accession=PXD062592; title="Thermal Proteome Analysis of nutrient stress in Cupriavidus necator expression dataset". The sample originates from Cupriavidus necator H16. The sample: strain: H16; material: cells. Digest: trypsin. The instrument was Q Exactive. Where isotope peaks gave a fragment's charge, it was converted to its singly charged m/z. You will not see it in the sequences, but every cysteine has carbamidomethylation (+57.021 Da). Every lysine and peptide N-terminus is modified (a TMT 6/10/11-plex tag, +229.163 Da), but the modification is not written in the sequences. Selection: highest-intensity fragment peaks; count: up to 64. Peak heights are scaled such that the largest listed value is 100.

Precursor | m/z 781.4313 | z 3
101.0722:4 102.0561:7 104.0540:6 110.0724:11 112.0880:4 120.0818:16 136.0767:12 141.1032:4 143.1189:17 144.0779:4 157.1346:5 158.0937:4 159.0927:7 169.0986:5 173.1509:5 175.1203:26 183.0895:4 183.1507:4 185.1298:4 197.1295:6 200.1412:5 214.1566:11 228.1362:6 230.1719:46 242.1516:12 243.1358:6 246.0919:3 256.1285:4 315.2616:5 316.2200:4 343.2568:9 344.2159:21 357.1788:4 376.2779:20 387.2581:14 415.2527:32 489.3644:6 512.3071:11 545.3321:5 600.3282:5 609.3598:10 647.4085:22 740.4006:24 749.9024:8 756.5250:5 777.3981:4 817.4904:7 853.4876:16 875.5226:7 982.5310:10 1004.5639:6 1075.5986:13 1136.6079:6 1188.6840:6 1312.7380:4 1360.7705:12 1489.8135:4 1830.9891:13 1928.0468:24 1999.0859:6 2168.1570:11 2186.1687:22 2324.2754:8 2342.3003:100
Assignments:
175.12	y1+ +R
647.41	y3+ +KD
875.52	y5+ +ID
1004.56	y6+ +E
1075.60	y7+ +A
1188.68	y8+ +L
1360.77	y10+ +AT
1489.81	y11+ +E
1830.99	y14+ +PML
1928.05	y15+ +P
1999.09	y16+ +A
344.22	b1+ +N
415.25	b2+ +A
512.31	b3+ +P
609.36	b4+ +P
740.40	b5+ +M
853.49	b6+ +L
982.53	b7+ +E
158.09	y1-NH3+
1136.61	b9-H2O+
316.22	a1+
387.26	a2+
2342.30	precursor+
141.10	internal AP-CO
157.13	internal LA-CO
169.10	internal AP
185.13	internal LA
243.14	internal LE
102.06	immonium E
104.05	immonium M
112.09	immonium R-NH3
230.17	cleaved tag
Match: NAPPMLEATLAEIDKDR [confident]
Formula: C96[13C]8H174N24[15N]2O32S; Intensity explained: 66%; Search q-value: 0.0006; Residues the ladder does not order: A8-T9, I13-D14, K15-D16